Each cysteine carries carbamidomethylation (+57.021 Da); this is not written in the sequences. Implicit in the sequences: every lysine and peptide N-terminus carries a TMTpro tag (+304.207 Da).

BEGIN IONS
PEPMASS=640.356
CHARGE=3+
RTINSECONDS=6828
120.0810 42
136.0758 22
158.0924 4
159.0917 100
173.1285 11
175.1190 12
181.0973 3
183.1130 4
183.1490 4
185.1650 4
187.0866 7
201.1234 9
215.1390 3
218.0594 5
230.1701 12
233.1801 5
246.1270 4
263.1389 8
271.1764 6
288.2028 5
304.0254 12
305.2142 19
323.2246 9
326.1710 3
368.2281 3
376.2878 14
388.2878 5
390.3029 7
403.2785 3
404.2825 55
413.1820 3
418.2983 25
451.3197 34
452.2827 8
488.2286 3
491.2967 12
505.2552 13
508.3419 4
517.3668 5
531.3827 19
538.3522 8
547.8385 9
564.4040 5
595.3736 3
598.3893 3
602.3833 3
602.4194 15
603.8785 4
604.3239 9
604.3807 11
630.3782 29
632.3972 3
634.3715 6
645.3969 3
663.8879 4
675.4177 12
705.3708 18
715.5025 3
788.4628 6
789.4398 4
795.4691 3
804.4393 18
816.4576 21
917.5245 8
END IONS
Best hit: VPEWWLVTVGCIR, probability 0.99
PTMs: only the fixed ones | Molecular formula: C84[13C]7H140N20[15N]2O21S | Matched intensity: 51% | Bonds covered: 10 of 12 | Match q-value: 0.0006
Interpreted peaks: 158.0924 = y1-NH3 | 159.0917 = immonium W | 173.1285 = internal VT-CO | 175.1190 = y1 | 183.1130 = internal VT-H2O | 201.1234 = internal VT | 218.0594 = internal GC | 271.1764 = y2-NH3 | 288.2028 = y2 | 305.2142 = cleaved tag | 376.2878 = a1 | 404.2825 = b1 | 413.1820 = internal PEW | 488.2286 = y4-NH3 | 505.2552 = y4 | 602.3833 = a3 | 604.3239 = y5 | 630.3782 = b3 | 705.3708 = y6 | 788.4628 = a4 | 804.4393 = y7 | 816.4576 = b4 | 917.5245 = y8

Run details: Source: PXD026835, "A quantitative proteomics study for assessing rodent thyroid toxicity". The biological source of the sample is Rattus norvegicus. Sample details: strain: Wistar (RjHan:WI), male; material: liver; fraction: 1. The digestion used trypsin. How were the spectra acquired? On Q Exactive HF, using HCD.